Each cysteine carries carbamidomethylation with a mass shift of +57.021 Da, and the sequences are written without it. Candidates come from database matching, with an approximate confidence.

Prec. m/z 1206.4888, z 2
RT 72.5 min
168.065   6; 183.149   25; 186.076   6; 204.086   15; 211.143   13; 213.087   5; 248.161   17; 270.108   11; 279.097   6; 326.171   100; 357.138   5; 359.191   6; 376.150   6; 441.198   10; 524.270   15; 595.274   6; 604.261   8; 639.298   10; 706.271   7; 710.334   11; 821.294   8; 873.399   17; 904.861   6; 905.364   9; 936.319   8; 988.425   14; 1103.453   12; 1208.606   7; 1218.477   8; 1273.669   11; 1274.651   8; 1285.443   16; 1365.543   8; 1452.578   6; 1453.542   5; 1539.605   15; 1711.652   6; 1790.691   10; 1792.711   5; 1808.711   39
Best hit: YDPLDPGDSSFDDDYADFETK [99%]
Mods: none
Chemical formula: C106H142N22O43
Error: +1.2 ppm
Explained intensity: 77%
Peak assignments: 183.149 -> internal PL-CO, 211.143 -> internal PL, 213.087 -> internal DP, 248.161 -> y2, 270.108 -> internal DPG, 279.097 -> b2, 326.171 -> internal DPL, 357.138 -> internal PGDS, 359.191 -> y3-H2O, 376.150 -> b3, 441.198 -> internal DPLD, 524.270 -> y4, 595.274 -> internal PLDPGD, 604.261 -> b5, 639.298 -> y5, 710.334 -> y6, 873.399 -> y7, 904.861 -> y16²⁺, 905.364 -> y16²⁺ isotope, 988.425 -> y8, 1103.453 -> y9, 1218.477 -> y10, 1365.543 -> y11, 1452.578 -> y12, 1711.652 -> y15, 1790.691 -> y16-H2O, 1808.711 -> y16

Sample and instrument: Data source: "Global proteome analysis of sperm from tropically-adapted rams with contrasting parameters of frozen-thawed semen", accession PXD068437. Taxon: Ovis aries. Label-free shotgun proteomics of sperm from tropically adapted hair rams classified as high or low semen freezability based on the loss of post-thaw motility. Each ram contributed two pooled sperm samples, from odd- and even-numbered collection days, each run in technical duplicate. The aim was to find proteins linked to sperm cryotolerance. Sample conditions: strain: hair sheep. Protease used: trypsin. Spectra from Q Exactive Plus.